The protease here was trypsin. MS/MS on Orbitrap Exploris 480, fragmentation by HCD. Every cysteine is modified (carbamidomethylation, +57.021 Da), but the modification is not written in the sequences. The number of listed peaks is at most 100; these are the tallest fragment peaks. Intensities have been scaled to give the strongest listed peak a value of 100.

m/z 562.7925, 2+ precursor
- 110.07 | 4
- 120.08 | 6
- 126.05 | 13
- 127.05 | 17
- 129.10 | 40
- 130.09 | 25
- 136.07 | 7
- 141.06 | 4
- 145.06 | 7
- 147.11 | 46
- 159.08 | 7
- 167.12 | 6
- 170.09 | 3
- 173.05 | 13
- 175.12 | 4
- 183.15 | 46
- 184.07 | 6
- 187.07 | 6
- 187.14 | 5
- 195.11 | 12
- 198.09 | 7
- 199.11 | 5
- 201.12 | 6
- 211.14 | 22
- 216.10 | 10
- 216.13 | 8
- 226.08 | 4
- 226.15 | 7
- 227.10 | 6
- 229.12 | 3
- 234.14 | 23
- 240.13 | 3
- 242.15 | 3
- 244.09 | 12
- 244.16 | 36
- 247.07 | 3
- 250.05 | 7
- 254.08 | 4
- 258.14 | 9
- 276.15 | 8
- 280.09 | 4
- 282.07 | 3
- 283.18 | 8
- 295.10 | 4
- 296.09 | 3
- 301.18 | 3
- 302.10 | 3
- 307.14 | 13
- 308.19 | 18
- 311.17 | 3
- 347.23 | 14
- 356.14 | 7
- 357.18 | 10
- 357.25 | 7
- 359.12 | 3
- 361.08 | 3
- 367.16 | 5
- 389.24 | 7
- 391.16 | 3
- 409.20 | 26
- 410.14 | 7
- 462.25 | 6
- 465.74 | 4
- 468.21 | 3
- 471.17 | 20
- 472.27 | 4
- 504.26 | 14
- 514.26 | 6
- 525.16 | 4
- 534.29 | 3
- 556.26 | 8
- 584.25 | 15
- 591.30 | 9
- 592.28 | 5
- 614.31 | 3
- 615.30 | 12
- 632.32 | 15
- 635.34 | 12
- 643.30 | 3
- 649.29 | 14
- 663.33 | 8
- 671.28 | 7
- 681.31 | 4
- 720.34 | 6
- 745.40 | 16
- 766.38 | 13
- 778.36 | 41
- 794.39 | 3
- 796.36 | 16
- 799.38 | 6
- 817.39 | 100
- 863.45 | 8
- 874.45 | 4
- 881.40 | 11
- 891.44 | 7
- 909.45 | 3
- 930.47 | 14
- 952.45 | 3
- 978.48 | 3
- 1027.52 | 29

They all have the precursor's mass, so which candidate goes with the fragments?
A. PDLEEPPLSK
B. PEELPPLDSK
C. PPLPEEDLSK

C
For the b and y ions, the match counts are 10 for A, 10 for B and 19 for C.

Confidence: very high, 99%
Fragment matches: 817.39 (y7); 147.11 (y1); 778.36 (b7); 129.10 (y1-H2O); 1027.52 (y9); 409.20 (y7++); 130.09 (y1-NH3); 234.14 (y2); 471.17 (int(PEED)); 308.19 (b3); 584.25 (int(PEEDL)); 930.47 (y8); 347.23 (y3); 195.11 (b2); 635.34 (a6); 591.30 (y5); 863.45 (a8); 216.13 (y2-H2O); 663.33 (b6); 356.14 (int(PEE)); 891.44 (b8); 462.25 (y4); 720.34 (y6); 514.26 (y9++); 799.38 (y7-H2O); 167.12 (a2); 681.31 (int(PLPEED)); 465.74 (y8++); 534.29 (b5); 978.48 (b9)